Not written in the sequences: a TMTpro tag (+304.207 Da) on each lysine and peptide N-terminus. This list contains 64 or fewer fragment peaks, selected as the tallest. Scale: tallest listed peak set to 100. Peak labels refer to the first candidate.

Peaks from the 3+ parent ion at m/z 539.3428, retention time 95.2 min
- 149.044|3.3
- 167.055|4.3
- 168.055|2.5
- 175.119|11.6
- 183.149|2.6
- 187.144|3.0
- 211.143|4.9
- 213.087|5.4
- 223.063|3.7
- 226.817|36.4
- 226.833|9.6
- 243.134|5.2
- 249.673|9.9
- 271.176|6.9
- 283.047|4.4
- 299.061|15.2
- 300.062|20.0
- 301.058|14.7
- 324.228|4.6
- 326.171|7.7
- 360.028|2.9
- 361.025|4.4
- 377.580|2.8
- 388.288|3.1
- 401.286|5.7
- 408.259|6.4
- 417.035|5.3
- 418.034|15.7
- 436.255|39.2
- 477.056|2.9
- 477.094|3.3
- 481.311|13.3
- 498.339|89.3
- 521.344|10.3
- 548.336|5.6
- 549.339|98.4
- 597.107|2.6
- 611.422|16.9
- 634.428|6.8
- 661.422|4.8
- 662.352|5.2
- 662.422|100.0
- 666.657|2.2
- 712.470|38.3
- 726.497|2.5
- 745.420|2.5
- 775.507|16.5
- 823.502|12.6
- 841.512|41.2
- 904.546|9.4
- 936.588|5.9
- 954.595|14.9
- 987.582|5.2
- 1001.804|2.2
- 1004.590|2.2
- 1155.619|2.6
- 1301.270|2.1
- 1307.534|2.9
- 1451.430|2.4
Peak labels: 175.119 y1, 183.149 LP-CO internal, 211.143 LP internal, 243.134 IE internal, 249.673 y4²⁺, 271.176 y2-NH3, 324.228 LPL internal, 401.286 y3, 408.259 a1, 436.255 b1, 481.311 y4-NH3, 498.339 y4, 521.344 a2, 549.339 b2, 611.422 y5, 634.428 a3, 662.422 b3, 712.470 y6, 775.507 b4, 823.502 y7-H2O, 841.512 y7, 904.546 b5, 936.588 y8-H2O, 954.595 y8, 987.582 b6-H2O
Rank 1: MLIIETLPLLR [0.99]
PTMs: only the fixed ones
Molecular formula: C69[13C]7H135N15[15N]2O18S
Calculated mass: 1615.0067 Da
Matched intensity: 73%
Backbone bonds with an ion: 9 of 10
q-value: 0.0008
Neutral mass: 1615.007 Da
Residues whose order the peaks leave open: none

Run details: Proteins were subjected to digestion with trypsin. Measured on Orbitrap Fusion Lumos.